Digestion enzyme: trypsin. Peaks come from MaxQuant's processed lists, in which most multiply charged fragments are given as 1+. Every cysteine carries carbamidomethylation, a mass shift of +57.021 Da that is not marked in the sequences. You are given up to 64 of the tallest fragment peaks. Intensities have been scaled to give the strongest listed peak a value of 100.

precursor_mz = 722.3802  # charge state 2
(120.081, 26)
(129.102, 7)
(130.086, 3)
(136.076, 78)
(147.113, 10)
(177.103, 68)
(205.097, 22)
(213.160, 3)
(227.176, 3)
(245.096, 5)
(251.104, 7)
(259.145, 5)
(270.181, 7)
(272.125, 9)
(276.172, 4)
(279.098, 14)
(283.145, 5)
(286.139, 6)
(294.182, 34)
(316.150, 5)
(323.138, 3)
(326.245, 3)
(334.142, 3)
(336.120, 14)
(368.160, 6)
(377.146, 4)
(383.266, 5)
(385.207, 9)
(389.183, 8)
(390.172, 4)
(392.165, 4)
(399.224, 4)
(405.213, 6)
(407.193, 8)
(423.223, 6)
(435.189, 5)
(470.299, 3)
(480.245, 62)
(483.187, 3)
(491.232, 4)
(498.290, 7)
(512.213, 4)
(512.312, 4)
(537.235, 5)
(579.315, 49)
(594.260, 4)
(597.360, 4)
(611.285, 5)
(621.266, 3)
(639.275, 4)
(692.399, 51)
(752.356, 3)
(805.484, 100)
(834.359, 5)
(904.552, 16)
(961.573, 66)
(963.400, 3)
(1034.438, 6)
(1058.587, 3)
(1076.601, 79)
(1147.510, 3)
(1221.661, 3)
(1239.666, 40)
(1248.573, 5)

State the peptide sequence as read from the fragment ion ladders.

The precursor sits at m/z 722.3802 with charge 2+, so the neutral mass is 1442.746 Da.

Reading the y ions from the C-terminus, with water plus a proton (19.018) as the start:
y1 147.113: +128.095 = K
y2 294.182: +147.069 = F
y3 423.223: +129.041 = E
y4 480.245: +57.022 = G
y5 579.315: +99.070 = V
y6 692.399: +113.084 = L/I
y7 805.484: +113.085 = L/I
y8 904.552: +99.068 = V
y9 961.573: +57.021 = G
y10 1076.601: +115.028 = D
y11 1239.666: +163.065 = Y
Spacing between the final y ion and MH+: 204.09 = a mass that would fit F + G

b series from the N-terminal end, starting value H+ (1.007):
b2 205.097: +204.090 = a mass that would fit F + G
b3 368.160: +163.063 = Y
b4 483.187: +115.027 = D
b(n) 639.275: +156.088 = a mass that would fit R, or G + V
b(n) 752.356: +113.081 = L/I

Putting the steps together: <gap 204.090>YDGVLLVGEFK. This is not a full sequence. L stands for leucine or isoleucine, which have the same mass.

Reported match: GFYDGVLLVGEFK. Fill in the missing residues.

Gap 204.090 -> GF (204.090)
Calculated mass 1442.745 Da; observed 1442.746 Da.

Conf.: very high, 99%
Marked peaks: 120.081 -> imm F | 129.102 -> y1-H2O | 130.086 -> y1-NH3 | 136.076 -> imm Y | 147.113 -> y1 | 177.103 -> a2 | 205.097 -> b2 | 213.160 -> int. VL | 227.176 -> int. LL | 251.104 -> int. YD-CO | 270.181 -> int. GVL | 272.125 -> int. DGV | 276.172 -> y2-H2O | 279.098 -> int. YD | 286.139 -> int. VGE | 294.182 -> y2 | 326.245 -> int. VLL | 334.142 -> int. GEF | 336.120 -> int. YDG | 368.160 -> b3 | 383.266 -> int. GVLL | 385.207 -> int. DGVL | 399.224 -> int. LVGE | 405.213 -> y3-H2O | 423.223 -> y3 | 435.189 -> int. YDGV | 480.245 -> y4 | 483.187 -> b4 | 579.315 -> y5 | 611.285 -> a6 | 621.266 -> b6-H2O | 639.275 -> b6 | 692.399 -> y6 | 752.356 -> b7 | 805.484 -> y7 | 904.552 -> y8 | 961.573 -> y9 | 1058.587 -> y10-H2O | 1076.601 -> y10 | 1221.661 -> y11-H2O | 1239.666 -> y11